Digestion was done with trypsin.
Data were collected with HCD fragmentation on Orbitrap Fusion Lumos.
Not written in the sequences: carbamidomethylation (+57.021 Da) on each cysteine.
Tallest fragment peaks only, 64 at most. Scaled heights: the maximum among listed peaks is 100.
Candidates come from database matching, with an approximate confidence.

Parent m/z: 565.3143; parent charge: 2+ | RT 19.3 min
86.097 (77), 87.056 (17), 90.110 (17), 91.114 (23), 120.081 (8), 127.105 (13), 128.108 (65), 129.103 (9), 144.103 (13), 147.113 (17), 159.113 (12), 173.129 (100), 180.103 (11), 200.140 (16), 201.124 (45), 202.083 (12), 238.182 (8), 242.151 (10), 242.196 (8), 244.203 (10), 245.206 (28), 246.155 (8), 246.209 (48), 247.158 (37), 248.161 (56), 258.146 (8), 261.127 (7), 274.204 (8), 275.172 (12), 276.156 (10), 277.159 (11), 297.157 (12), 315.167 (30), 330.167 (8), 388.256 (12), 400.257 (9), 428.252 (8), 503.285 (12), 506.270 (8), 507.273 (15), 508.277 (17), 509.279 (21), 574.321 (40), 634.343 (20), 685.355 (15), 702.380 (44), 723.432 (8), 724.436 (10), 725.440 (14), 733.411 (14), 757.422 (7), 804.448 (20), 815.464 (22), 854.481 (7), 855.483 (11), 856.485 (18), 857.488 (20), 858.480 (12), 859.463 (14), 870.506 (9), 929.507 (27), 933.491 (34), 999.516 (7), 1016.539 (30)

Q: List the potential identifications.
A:
* ISNLQADIQK (99%)

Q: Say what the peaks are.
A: 173.129: a2, 86.097: immonium L/I, 201.124: b2, 702.380: y6, 574.321: y5, 315.167: b3, 1016.539: y9, 929.507: y8, 815.464: y7, 87.056: immonium N, 147.113: y1, 685.355: y6-NH3, 202.083: internal-SN, 388.256: y3, 297.157: b3-H2O, 503.285: y4, 275.172: y2, 242.151: internal-LQ, 400.257: a4, 129.103: y1-H2O, 258.146: y2-NH3, 428.252: b4, 999.516: y9-NH3

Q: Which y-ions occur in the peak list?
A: y1, y2, y3, y4, y5, y6, y7, y8 and y9.

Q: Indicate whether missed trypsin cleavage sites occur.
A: Missed sites: 0.